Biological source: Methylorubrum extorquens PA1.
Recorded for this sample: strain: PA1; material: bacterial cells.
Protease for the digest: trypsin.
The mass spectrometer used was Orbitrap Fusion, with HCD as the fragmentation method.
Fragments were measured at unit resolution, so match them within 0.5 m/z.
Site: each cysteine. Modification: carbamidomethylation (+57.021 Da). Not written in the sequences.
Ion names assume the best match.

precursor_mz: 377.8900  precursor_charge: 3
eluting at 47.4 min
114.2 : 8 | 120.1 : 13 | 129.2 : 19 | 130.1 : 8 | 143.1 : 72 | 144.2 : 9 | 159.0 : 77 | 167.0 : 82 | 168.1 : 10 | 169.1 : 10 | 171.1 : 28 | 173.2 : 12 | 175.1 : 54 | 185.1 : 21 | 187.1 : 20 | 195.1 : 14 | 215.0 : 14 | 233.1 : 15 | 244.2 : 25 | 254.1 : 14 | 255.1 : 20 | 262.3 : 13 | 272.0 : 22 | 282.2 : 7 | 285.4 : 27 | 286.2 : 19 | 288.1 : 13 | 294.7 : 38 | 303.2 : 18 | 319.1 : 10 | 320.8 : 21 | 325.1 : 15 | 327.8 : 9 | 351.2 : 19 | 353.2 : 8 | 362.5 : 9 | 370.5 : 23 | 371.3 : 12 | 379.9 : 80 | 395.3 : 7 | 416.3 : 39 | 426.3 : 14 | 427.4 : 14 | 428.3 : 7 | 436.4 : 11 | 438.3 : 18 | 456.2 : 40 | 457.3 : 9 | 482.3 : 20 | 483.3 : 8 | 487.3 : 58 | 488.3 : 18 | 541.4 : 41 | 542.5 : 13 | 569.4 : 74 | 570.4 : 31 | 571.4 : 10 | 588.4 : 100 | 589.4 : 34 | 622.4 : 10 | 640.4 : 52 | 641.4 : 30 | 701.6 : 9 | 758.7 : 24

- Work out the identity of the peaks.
  y1 175.1; y2 303.2; y3 416.3; y4 487.3; y4++ 244.2; y5 588.4; y5++ 294.7; y6++ 351.2; y7++ 379.9; y8++ 436.4; a2 233.1; y4 iso1 488.3; y5 iso1 589.4

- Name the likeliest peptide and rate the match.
  EMLGLTALKR 0.99

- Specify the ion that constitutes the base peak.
  The peak at m/z 588.4 is y5: the last 5 residues (TALKR), charge 1+.

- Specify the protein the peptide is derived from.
  Tetratricopeptide repeat protein (KEC54_22720, A0AAX3WFA1), residues 171 to 180; number of other genes with the same peptide: 1.

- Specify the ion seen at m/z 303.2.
  The ion observed at m/z 303.2 is y2. It represents the last 2 residues (KR), charge 1+.